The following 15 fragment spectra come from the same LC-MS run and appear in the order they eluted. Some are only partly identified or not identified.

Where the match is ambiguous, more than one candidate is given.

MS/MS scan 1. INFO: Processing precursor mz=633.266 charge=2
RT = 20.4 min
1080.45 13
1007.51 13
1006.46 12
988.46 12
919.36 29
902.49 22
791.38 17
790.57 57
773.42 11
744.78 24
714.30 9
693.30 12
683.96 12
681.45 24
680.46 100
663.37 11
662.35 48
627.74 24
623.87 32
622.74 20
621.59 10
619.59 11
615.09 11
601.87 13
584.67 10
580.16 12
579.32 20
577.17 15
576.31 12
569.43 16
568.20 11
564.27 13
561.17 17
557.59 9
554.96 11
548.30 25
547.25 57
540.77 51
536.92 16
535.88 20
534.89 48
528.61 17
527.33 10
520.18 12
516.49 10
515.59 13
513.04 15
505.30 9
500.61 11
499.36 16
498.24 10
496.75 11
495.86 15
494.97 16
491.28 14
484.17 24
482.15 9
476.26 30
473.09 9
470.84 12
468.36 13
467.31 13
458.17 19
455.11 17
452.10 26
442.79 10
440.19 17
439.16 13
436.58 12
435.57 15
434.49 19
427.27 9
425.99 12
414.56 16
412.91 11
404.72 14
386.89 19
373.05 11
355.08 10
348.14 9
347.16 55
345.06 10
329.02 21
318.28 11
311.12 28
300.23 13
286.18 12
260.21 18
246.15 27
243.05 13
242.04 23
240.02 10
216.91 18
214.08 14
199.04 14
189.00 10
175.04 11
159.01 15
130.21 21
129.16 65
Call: [+43.0058]-DTSEQDAETAR, very likely, 85%
Cleavages seen: 7 of 10
Explained peaks: 790.57 is y7 | 547.25 is y5 | 347.16 is b3 or y3 | 662.35 is y6 | 623.87 is p-H2O++ | 476.26 is y4 or b4 | 919.36 is b8 or y8 | 246.15 is y2 | 548.30 is y5 M+1 | 242.04 is b2-H2O | 458.17 is b4-H2O | 260.21 is b2 | 791.38 is y7 M+1 | 159.01 is b1 | 1006.46 is y9 | 663.37 is y6 M+1 | 175.04 is y1

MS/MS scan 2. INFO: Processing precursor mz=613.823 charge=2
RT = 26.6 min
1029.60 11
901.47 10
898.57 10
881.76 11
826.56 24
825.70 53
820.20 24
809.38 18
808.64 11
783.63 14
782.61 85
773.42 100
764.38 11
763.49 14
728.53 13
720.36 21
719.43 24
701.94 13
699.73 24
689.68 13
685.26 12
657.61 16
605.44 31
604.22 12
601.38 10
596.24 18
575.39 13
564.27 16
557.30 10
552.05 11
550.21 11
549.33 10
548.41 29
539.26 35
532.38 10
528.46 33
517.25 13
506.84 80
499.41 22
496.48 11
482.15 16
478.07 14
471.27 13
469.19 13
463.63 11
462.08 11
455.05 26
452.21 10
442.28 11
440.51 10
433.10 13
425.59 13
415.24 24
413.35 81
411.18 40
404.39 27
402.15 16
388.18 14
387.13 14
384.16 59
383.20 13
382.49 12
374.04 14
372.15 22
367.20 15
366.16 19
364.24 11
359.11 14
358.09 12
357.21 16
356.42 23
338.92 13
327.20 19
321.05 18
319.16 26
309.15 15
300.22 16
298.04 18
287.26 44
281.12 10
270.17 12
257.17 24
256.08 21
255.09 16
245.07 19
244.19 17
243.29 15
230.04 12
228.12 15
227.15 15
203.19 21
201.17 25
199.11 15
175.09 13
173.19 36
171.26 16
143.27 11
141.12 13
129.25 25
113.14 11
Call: GAGSEPAEIKPK[+43.0058], toss-up, 60%; or GAGSEPAEIK[+43.0058]PK, long shot, 30%
Same sequence; the site is what is uncertain.
Explained peaks (best match): 413.35 is y7++ | 384.16 is b5-H2O | 825.70 is y7 | 287.26 is y2 | 528.46 is y4 | 129.25 is b2 | 826.56 is y7 M+1 | 415.24 is y3 | 499.41 is b6 | 402.15 is b5 | 657.61 is y5 | 728.53 is y6

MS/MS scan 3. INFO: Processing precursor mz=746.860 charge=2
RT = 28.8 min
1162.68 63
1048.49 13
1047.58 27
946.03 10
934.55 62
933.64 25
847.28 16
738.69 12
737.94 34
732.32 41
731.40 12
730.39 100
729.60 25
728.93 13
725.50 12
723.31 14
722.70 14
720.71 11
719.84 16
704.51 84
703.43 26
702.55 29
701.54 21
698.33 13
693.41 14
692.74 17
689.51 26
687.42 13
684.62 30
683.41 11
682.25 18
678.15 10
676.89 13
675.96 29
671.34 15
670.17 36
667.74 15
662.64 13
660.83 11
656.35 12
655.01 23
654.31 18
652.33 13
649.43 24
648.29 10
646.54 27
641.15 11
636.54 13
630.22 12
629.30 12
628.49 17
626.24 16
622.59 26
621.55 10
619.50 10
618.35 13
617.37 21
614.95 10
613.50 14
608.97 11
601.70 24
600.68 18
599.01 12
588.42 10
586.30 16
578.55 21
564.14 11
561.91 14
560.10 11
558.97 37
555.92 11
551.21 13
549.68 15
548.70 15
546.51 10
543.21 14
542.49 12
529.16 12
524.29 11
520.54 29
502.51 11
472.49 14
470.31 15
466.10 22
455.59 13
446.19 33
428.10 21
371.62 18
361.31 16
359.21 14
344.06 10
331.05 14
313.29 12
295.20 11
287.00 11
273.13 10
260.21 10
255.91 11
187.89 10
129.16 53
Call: DSKDLSDAN[+0.9840]ANTLK, likely, 75%; or DSKDLSDANAN[+0.9840]TLK, long shot, 15%
Same sequence; the site is what is uncertain.
Explained peaks (best match): 1162.68 is y11 | 934.55 is y9 | 129.16 is y1-H2O | 732.32 is y7 | 737.94 is p-H2O++ | 446.19 is b4 | 1047.58 is y10 | 428.10 is b4-H2O | 847.28 is y8 | 361.31 is y3 | 331.05 is b3 | 1048.49 is y10 M+1 | 313.29 is b3-H2O | 546.51 is y5 | 260.21 is y2

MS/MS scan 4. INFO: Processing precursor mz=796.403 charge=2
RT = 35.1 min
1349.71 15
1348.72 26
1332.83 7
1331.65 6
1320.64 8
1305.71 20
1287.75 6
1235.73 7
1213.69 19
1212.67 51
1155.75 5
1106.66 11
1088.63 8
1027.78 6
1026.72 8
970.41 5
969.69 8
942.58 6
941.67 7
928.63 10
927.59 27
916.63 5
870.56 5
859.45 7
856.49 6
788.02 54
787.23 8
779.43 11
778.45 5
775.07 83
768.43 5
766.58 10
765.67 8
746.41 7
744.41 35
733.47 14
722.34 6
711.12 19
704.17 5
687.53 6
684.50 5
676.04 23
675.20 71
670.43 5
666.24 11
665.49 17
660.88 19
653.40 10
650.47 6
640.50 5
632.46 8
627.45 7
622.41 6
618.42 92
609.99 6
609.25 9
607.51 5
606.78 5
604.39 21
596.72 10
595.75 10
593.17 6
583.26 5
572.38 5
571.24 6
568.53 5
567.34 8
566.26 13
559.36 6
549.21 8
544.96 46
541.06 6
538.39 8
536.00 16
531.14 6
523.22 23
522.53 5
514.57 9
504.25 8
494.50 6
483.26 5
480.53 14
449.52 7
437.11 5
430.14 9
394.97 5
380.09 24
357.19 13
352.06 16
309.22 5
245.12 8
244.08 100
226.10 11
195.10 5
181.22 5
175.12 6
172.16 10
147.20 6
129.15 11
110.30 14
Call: [+43.0058]-GAAHGEVGHTQFLPK, likely, 70%
Explained peaks: 244.08 is y2 | 618.42 is b12++ | 675.20 is y12++ or b13++ | 1212.67 is y11 | 544.96 is b11++ | 927.59 is y8 | 1348.72 is b13 | 380.09 is b4 | 1213.69 is y11 M+1 | 711.12 is y13++ | 1349.71 is y12 | 733.47 is y6 | 357.19 is y3 | 566.26 is b6 | 226.10 is y2-H2O or b3-NH3 | 129.15 is y1-H2O | 172.16 is b2 | 928.63 is y8 M+1 | 1320.64 is a13 | 1088.63 is b11 | 549.21 is b6-NH3 | 1026.72 is y9 | 504.25 is y4 | 632.46 is y5 | 859.45 is b9 | 1235.73 is b12 | 746.41 is y14++ | 722.34 is b8 | 147.20 is y1 | 1027.78 is y9 M+1 | 437.11 is b5 | 870.56 is y7 | 1155.75 is y10

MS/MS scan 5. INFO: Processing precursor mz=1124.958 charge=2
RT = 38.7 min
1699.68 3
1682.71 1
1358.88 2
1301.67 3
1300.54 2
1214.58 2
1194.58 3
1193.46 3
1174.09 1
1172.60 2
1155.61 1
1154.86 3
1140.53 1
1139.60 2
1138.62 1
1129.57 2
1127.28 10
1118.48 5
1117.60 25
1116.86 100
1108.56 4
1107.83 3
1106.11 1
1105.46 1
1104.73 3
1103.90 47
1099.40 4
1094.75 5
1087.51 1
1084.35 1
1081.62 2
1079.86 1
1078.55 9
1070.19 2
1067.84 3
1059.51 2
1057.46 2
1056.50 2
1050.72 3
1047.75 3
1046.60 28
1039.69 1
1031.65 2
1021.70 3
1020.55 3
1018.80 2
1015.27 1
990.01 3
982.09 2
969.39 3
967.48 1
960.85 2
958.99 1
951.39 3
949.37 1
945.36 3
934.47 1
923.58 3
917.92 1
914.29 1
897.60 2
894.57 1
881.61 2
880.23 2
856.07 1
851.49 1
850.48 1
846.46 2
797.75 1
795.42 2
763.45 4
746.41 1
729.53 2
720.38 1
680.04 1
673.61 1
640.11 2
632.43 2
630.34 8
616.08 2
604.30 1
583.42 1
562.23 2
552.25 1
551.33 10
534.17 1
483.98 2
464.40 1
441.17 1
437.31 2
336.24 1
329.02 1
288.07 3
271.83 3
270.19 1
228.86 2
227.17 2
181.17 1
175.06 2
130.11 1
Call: unidentified

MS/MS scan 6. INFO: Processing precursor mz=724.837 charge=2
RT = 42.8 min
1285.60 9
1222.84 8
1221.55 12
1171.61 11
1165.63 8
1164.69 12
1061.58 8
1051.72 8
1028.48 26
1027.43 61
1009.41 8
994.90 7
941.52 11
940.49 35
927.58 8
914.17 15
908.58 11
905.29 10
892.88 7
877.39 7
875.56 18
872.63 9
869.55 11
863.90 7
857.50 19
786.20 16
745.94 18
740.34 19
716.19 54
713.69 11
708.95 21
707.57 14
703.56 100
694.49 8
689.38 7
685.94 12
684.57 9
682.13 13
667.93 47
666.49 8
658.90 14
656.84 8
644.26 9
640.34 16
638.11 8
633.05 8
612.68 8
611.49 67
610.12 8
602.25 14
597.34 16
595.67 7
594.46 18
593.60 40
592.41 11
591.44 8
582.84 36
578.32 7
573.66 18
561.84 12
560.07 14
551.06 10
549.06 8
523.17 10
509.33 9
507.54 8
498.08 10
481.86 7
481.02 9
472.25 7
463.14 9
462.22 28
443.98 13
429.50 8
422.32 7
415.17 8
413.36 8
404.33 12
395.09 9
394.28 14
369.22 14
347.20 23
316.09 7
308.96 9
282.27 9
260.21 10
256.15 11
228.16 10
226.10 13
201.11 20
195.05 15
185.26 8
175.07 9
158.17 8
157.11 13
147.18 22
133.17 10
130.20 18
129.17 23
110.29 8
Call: [+43.0058]-AIGHSAEYDDSLK, likely, 75%
Explained peaks: 611.49 is y11++ | 1027.43 is y9 | 716.19 is p-H2O++ | 667.93 is y12++ | 582.84 is y10++ | 940.49 is y8 | 462.22 is y4 | 1028.48 is y9 M+1 | 347.20 is y3 | 129.17 is y1-H2O | 147.18 is y1 | 740.34 is y6 | 394.28 is a4 | 1221.55 is y11 | 941.52 is y8 M+1 | 260.21 is y2 | 228.16 is b2 | 509.33 is b5 | 463.14 is y4 M+1 | 1009.41 is y9-H2O | 422.32 is b4

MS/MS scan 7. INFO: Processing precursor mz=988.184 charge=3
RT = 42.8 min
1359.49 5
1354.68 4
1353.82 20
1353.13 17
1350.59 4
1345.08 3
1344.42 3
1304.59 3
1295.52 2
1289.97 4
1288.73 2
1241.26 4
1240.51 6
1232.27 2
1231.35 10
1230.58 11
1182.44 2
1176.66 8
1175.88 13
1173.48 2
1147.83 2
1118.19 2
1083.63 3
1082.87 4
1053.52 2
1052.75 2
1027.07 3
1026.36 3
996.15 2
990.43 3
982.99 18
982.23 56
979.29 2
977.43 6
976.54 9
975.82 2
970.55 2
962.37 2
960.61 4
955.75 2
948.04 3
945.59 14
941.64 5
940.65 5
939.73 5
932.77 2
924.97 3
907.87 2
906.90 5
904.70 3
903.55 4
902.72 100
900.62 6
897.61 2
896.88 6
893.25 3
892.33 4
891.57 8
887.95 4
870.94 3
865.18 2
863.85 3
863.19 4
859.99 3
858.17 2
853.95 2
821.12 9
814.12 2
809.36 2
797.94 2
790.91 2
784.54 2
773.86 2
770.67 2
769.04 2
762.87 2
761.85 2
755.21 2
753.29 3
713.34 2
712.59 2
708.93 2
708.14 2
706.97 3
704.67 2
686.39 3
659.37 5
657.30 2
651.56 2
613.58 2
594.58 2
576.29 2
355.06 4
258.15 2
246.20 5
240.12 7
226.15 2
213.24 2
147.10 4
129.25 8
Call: EKPQEGEIVAVGPGARDEQGRVNALDVK picked at isotope +1, toss-up, 50%; or EKPQEGEIVAVGPGARDEQGRVN[+0.9840]ALDVK, long shot, 20%; or EKPQEGEIVAVGPGARDEQ[+0.9840]GRVNALDVK, long shot, 15%
Explained peaks (best match): 982.23 is p-H2O+++ | 1353.13 is y26++ | 1175.88 is y23++ | 976.54 is y19++ | 821.12 is y24-H2O+++ | 891.57 is y17++ | 240.12 is b2-H2O | 246.20 is y2 | 659.37 is y6 | 863.19 is y16++ | 147.10 is y1 | 355.06 is b3 | 258.15 is b2 | 996.15 is b19++

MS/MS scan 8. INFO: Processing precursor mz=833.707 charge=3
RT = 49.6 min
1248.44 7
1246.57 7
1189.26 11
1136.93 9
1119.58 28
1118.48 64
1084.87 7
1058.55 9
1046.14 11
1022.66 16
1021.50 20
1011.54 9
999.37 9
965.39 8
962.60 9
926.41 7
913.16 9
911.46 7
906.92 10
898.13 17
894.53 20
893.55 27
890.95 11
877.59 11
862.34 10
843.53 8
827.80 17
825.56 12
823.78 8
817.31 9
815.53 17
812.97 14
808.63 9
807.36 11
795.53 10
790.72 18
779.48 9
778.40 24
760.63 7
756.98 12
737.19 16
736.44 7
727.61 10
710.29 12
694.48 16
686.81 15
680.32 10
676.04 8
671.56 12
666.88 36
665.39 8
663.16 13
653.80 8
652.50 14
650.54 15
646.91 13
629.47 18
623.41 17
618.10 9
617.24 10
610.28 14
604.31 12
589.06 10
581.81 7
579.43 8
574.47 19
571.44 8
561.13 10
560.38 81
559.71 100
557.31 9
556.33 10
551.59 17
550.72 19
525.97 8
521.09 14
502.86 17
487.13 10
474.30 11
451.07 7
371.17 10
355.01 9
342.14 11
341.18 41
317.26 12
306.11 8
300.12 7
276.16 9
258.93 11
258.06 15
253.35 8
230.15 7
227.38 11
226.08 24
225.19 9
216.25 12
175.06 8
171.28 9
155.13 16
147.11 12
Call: LGEAMYAASQTEGAPGADGAASTDEK picked at isotope +1, near certain, 99%
Cleavages seen: 15 of 25
Explained peaks: 559.71 is y12++ | 1118.48 is y12 | 1119.58 is y12 M+1 | 893.55 is y9 | 778.40 is y8 | 1021.50 is y11 | 827.80 is p-H2O+++ | 650.54 is y6 | 147.11 is y1 | 474.30 is y4-H2O or a5 | 807.36 is b8 | 371.17 is b4 | 276.16 is y2 | 171.28 is b2 | 779.48 is y8 M+1 | 665.39 is b6 | 579.43 is y5 | 300.12 is b3 | 736.44 is b7 | 1246.57 is y14

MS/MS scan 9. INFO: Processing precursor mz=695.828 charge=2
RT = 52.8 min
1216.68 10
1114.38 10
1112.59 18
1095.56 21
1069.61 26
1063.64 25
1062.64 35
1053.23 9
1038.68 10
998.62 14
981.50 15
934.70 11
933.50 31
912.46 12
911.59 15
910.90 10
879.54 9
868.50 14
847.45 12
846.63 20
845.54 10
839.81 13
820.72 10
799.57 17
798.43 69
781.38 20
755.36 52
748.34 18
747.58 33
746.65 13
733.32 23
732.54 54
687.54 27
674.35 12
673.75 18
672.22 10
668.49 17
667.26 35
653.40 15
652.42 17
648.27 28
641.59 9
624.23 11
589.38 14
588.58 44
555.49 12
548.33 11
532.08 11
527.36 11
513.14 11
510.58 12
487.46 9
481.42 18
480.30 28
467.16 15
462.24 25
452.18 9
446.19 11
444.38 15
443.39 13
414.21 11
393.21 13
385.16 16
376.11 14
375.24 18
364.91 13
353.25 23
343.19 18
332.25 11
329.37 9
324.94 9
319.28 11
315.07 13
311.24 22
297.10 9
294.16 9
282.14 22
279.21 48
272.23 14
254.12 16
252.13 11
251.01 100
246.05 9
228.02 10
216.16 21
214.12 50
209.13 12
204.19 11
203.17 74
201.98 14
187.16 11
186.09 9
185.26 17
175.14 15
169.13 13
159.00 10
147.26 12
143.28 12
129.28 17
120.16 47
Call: FMNSIMYEGK[+43.0058]K, likely, 80%
Explained peaks: 251.01 is a2 | 798.43 is y6 | 279.21 is b2 | 667.26 is y5 | 480.30 is b4 | 462.24 is b4-H2O | 1112.59 is y9 | 375.24 is y3 or b3-H2O | 799.57 is y6 M+1 | 911.59 is y7 | 998.62 is y8 | 393.21 is b3 | 147.26 is y1 | 912.46 is y7 M+1 | 452.18 is a4

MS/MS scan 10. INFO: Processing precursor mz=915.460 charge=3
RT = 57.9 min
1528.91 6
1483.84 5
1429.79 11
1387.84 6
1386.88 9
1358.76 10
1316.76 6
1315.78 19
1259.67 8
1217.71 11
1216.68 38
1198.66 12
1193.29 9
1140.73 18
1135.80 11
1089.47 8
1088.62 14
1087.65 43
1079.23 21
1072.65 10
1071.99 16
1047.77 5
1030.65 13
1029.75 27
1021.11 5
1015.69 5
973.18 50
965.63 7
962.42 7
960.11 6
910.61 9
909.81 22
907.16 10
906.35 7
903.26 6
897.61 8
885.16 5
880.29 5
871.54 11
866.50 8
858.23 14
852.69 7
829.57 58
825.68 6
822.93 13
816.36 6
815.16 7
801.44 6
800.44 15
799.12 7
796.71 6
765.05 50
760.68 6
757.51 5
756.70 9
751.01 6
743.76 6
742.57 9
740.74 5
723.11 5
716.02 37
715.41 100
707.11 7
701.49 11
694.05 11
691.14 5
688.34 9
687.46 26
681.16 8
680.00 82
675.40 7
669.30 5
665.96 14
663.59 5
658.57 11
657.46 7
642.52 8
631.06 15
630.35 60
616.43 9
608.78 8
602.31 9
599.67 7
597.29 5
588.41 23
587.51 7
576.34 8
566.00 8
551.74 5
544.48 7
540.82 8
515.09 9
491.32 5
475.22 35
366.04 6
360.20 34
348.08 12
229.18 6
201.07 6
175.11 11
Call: YDSVHGRFPAEVAVEGDDIVIN[+0.9840]GKR, near certain, 98%
Cleavages seen: 19 of 24
Explained peaks: 715.41 is b13++ or y20+++ | 680.00 is b12++ | 630.35 is b11++ | 829.57 is b15++ | 765.05 is b14++ | 973.18 is b18++ | 1087.65 is y10 | 1216.68 is y11 | 475.22 is y4 | 360.20 is y3 | 1029.75 is b19++ | 687.46 is y6 | 588.41 is y5 | 909.81 is p-H2O+++ | 1079.23 is b20++ | 1315.78 is y12 | 1140.73 is y21++ | 1071.99 is y20++ | 800.44 is y7 | 1088.62 is y10 M+1 | 858.23 is b16++ | 822.93 is y23+++ | 1030.65 is y9 | 1198.66 is y11-H2O | 348.08 is b3-H2O | 1429.79 is b13 | 175.11 is y1 | 1217.71 is y11 M+1 | 1135.80 is b21++ | 694.05 is y13++ | 658.57 is y12++ | 1358.76 is b12 | 688.34 is y6 M+1 | 1386.88 is y13 | 1193.29 is b22++ | 602.31 is b5 | 608.78 is y11++ | 566.00 is b10++ | 1259.67 is b11 | 897.61 is y8-H2O | 965.63 is y18++ | 962.42 is b8 | 544.48 is y10++ | 801.44 is y7 M+1 | 1528.91 is b14 | 366.04 is b3 | 1387.84 is y13 M+1 | 1316.76 is y12 M+1

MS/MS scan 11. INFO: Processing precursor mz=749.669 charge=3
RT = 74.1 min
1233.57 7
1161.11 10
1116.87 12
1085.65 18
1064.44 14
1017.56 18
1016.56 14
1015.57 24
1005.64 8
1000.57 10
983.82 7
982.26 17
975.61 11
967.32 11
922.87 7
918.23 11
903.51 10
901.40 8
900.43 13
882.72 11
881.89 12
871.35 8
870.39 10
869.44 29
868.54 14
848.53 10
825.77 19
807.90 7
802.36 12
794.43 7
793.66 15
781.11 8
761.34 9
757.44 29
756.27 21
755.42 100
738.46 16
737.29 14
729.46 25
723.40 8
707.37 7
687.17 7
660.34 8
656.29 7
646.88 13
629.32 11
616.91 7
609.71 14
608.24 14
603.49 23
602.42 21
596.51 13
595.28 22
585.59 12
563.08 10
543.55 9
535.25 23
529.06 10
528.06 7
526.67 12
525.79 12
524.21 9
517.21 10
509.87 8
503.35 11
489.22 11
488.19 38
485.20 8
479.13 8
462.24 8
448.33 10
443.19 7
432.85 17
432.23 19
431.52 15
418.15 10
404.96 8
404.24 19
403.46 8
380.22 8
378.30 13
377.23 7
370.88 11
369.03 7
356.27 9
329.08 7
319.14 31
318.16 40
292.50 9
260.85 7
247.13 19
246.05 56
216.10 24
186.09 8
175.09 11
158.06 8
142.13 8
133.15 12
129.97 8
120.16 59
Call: TNFPHSAN[+0.9840]SQFFIC[+57.0215]FSDAR, toss-up, 55%; or TN[+0.9840]FPHSANSQFFIC[+57.0215]FSDAR, long shot, 25%; or TNFPHSANSQ[+0.9840]FFIC[+57.0215]FSDAR, long shot, 5%
Same sequence; the site is what is uncertain.
Explained peaks (best match): 755.42 is y6 or b7 | 120.16 is immonium F | 246.05 is y2 | 216.10 is b2 | 1015.57 is y8 | 595.28 is y5 | 1085.65 is b10 | 868.54 is y7 | 378.30 is b7++ or y6++ | 900.43 is b15++ | 175.09 is y1 | 448.33 is y4 | 543.55 is b10++ | 479.13 is b9++ | 616.91 is b11++ | 443.19 is b4-NH3 | 656.29 is a6

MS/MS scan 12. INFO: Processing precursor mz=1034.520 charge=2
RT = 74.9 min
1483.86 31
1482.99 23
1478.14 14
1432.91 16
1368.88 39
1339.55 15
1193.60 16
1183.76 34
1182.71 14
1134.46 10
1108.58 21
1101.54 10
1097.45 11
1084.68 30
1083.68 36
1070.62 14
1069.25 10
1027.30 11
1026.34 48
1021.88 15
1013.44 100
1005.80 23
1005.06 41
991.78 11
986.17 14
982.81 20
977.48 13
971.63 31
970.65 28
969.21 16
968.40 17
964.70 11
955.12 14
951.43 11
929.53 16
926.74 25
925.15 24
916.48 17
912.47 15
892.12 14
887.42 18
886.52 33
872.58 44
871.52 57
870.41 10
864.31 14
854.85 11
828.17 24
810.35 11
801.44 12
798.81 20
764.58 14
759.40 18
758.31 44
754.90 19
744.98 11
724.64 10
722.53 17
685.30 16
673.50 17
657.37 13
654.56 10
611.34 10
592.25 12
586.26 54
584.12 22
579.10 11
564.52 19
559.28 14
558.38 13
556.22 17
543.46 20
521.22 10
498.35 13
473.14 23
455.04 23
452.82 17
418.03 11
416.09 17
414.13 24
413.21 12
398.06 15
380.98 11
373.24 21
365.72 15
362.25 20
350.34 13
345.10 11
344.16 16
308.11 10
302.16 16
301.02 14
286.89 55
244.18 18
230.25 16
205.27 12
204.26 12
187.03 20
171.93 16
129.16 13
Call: unidentified

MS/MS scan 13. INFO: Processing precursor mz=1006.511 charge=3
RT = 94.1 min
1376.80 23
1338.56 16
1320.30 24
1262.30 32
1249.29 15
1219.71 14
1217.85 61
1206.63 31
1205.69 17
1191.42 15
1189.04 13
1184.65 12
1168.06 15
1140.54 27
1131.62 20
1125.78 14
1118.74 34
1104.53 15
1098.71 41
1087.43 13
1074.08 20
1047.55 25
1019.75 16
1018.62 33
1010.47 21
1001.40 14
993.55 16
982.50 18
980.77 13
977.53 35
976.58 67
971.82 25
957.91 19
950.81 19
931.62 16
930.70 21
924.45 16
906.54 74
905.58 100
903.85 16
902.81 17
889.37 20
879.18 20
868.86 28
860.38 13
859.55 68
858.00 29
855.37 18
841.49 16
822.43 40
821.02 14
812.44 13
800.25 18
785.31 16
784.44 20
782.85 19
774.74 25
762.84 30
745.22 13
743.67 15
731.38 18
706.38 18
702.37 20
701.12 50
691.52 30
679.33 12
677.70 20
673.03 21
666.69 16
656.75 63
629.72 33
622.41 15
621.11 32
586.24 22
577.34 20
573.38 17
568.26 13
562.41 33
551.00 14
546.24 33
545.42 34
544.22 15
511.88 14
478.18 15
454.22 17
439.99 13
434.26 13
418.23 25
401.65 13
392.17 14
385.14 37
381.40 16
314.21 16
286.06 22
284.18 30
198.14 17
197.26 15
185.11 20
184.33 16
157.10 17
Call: [+43.0058]-TAAFKPAEPGSASAAIEAVSAAAPDALGAAYK, long shot, 35%
Explained peaks: 905.58 is y9 | 906.54 is y9 M+1 | 859.55 is b8 | 976.58 is y10 | 701.12 is b15++ | 977.53 is y10 M+1 | 1118.74 is y12 | 562.41 is b5 | 1047.55 is y11 | 950.81 is b20++ or y21-H2O++ | 1205.69 is y13 | 198.14 is b2-H2O | 841.49 is b8-H2O | 381.40 is y3 | 622.41 is y6 | 551.00 is b11++ | 860.38 is b8 M+1 | 434.26 is b4

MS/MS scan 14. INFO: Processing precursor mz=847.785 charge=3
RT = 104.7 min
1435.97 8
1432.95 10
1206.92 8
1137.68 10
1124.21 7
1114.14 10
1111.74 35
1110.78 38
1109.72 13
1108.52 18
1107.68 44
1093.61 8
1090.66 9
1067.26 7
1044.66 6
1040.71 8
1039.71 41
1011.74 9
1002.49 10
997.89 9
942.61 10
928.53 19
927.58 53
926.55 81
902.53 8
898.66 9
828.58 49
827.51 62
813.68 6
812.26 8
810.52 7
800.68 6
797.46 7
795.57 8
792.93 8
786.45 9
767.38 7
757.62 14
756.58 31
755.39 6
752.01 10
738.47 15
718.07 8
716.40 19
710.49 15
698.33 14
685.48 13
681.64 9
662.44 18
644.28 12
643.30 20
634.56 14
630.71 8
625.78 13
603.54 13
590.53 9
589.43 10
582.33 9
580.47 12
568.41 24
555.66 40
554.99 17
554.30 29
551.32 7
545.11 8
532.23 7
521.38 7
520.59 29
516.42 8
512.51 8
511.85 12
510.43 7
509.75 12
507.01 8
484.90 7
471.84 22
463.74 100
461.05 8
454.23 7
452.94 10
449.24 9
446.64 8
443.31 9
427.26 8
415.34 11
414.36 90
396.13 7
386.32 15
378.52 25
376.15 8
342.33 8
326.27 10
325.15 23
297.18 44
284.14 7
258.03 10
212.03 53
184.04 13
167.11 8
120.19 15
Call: HGFTSLLAVIAPNLPC[+57.0215]KPNTLMF, near certain, 99%
Cleavages seen: 10 of 22
Explained peaks: 463.74 is b9++ | 414.36 is b8++ | 926.55 is b9 | 827.51 is b8 | 927.58 is b9 M+1 | 297.18 is y2 | 1107.68 is y9 | 1039.71 is b10 | 555.66 is b11++ | 1110.78 is b11 | 756.58 is b7 | 520.59 is b10++ | 643.30 is b6 | 716.40 is y12++ | 1108.52 is y9 M+1 | 120.19 is immonium F | 738.47 is b7-H2O | 757.62 is b7 M+1 | 752.01 is y13++ | 1090.66 is y9-NH3 | 443.31 is b4 | 342.33 is b3 | 1040.71 is b10 M+1 | 718.07 is b14++ | 167.11 is a2

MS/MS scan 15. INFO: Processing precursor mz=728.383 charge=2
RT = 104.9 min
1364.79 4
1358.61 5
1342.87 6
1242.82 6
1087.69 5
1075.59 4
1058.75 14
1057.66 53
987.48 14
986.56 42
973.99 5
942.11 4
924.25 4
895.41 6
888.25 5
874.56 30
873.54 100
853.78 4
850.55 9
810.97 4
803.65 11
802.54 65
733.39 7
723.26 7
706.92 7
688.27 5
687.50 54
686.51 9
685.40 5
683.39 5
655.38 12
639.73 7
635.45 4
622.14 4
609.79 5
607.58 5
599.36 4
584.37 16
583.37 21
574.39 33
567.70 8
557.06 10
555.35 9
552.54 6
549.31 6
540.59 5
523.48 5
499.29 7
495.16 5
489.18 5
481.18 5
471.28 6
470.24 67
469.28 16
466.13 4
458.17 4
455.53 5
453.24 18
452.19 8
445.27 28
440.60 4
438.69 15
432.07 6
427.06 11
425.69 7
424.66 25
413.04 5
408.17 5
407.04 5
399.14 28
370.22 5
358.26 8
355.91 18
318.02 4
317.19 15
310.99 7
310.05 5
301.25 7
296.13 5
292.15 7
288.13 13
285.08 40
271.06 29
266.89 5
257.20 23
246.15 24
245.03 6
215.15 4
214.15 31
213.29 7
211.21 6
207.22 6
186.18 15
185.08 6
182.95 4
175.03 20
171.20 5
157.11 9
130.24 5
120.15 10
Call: [+43.0058]-AVGQALADLEQAAR, very likely, 85%
Cleavages seen: 12 of 13
Explained peaks: 873.54 is y8 | 470.24 is b5 | 802.54 is y7 | 687.50 is y6 | 1057.66 is y10 | 986.56 is y9 | 574.39 is y5 | 214.15 is b2 | 874.56 is y8 M+1 | 271.06 is b3 | 445.27 is y4 | 399.14 is b4 | 246.15 is y2 | 583.37 is b6 | 175.03 is y1 | 453.24 is b5-NH3 | 317.19 is y3 | 186.18 is a2 | 1058.75 is y10 M+1 | 987.48 is y9 M+1 | 803.65 is y7 M+1 | 157.11 is y1-H2O | 555.35 is a6 | 452.19 is b5-H2O | 471.28 is b5 M+1

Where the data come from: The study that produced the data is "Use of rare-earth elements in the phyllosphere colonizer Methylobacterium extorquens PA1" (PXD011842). This sample is of Methylorubrum extorquens PA1 origin. The study examines how rare-earth elements such as La3+ regulate methanol dehydrogenases and other proteins in the phyllosphere bacterium Methylobacterium extorquens PA1. Proteomes of bacteria recovered from Arabidopsis thaliana leaves (in planta) were compared with those of bacteria grown on plates, and La3+-regulated proteins were identified in defined media. Sample conditions: strain: PA1; material: bacterial cells. The sample was digested using trypsin. Fragmentation was carried out by HCD, with Orbitrap Fusion as the instrument. Fragments were measured at unit resolution, so match them within 0.5 m/z.